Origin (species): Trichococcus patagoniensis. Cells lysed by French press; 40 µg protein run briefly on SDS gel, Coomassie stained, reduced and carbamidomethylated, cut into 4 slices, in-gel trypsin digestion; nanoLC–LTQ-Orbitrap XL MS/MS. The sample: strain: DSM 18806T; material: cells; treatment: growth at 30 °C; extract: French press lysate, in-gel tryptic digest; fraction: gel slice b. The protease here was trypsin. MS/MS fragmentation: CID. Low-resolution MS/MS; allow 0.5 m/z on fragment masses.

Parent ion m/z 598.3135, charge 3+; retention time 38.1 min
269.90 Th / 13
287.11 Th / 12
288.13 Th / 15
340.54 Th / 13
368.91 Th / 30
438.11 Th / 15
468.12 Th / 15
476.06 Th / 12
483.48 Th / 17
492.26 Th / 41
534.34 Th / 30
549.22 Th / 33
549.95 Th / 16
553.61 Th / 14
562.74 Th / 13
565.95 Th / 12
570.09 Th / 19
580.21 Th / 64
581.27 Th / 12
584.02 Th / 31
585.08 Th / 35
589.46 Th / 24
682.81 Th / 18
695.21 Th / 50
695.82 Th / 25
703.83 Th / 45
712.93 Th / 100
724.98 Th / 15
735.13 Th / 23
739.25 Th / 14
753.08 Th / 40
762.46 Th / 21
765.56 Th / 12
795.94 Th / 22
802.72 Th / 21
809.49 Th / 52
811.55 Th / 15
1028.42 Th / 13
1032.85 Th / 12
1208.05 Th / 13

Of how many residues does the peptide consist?
18 residues long.

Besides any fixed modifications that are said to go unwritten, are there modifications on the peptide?
None to report.

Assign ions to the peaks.
  288.13 y(2)
  476.06 y(9)++
  492.26 y(4)
  549.95 y(10)++
  585.08 y(11)++
  695.21 b(8)
  712.93 y(14)++
  753.08 b(16)++
  762.46 y(15)++
  765.56 y(7)
  1028.42 b(11)

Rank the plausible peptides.
VAVVPGTAFGESGEGFIR (confident)

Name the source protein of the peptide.
Aminotransferase (C8U37_103100, A0A2T5IPG3), residues 344 to 361.

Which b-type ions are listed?
b8, b11 and b16.

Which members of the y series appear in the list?
y2, y4, y7, y9, y10, y11, y14 and y15.